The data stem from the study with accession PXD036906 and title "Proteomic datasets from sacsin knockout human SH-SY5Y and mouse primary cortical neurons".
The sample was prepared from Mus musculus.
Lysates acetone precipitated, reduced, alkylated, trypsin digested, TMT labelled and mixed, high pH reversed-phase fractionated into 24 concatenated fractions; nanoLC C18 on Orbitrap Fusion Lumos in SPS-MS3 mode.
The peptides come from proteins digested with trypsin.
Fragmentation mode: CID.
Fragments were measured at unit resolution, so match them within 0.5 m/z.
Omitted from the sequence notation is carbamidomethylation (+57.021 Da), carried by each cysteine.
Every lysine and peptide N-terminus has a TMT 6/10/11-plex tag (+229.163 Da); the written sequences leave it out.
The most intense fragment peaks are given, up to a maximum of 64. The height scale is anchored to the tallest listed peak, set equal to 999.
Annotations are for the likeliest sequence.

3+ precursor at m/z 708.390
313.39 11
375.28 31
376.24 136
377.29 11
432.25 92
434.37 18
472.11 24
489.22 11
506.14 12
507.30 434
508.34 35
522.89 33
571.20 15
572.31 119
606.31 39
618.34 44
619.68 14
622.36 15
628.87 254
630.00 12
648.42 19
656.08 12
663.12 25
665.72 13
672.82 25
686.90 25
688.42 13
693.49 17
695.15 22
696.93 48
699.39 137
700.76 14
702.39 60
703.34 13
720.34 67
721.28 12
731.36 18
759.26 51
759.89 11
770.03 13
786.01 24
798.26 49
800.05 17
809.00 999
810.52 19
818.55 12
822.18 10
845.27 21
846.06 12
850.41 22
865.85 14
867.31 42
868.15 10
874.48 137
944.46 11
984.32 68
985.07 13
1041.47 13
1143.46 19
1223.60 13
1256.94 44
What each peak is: 376.24 -> y1, 507.30 -> y2, 606.31 -> y3, 720.34 -> y4, 867.31 -> y5, 522.89 -> b8++, 572.31 -> b9++, 628.87 -> b10++, 809.00 -> b13++, 874.48 -> b14++, 850.41 -> y5-NH3, 377.29 -> y1 iso1, 508.34 -> y2 iso1, 721.28 -> y4 iso1, 868.15 -> y5 iso1
Best candidate: GQDSLGQEVLFNVMK
Match confidence: confident, 99%
PTMs: only the fixed ones | Molecular formula: C88[13C]8H157N21[15N]2O28S | Monoisotopic mass: 2122.1498 Da | Source protein: Ecotropic viral integration site 5 like (Evi5l, H3BKQ3) | Residues: 170-184 | Neutral mass: 2122.148 Da